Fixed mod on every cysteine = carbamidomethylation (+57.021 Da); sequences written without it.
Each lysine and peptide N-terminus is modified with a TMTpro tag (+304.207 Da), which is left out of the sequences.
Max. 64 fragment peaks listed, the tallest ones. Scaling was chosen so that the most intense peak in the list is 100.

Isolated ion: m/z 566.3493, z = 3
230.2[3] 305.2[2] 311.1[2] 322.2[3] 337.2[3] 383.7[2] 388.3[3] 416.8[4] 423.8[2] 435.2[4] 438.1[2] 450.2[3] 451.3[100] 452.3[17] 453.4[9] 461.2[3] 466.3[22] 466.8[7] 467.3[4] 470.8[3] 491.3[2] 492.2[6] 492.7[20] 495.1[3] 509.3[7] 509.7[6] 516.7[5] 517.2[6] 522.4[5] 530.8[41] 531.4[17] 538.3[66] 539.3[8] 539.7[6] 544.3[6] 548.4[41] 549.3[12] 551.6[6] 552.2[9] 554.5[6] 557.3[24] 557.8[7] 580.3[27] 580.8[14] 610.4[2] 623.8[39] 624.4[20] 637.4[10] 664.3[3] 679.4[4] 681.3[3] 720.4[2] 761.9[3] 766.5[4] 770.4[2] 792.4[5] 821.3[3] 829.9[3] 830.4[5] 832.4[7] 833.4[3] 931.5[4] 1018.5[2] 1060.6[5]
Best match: VISLDVEVSK [very strong, 99%]
Modified residues: only the fixed ones; Error: -0.4 ppm; Explained intensity: 54%; Bonds covered: 6 of 9; Observed mass: 1696.026 Da
Ion assignments: 416.8: b5(2+), 451.3: y1, 452.3: y1 M+1, 466.3: b6(2+), 517.2: b2, 530.8: b7(2+), 538.3: y2, 539.3: y2 M+1, 580.3: b8(2+), 623.8: b9(2+), 637.4: y3, 766.5: y4, 832.4: b5, 833.4: b5 M+1, 931.5: b6, 1060.6: b7

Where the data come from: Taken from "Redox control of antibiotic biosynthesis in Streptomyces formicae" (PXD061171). Origin (species): Streptomyces formicae. Conditions of this sample: material: whole-cell biomass; medium: SFM agar; time: 5 days growth. The digesting enzyme was trypsin. For these measurements the instrument was Orbitrap Eclipse and fragmentation was done by CID. Fragment m/z values are accurate only to about 0.5.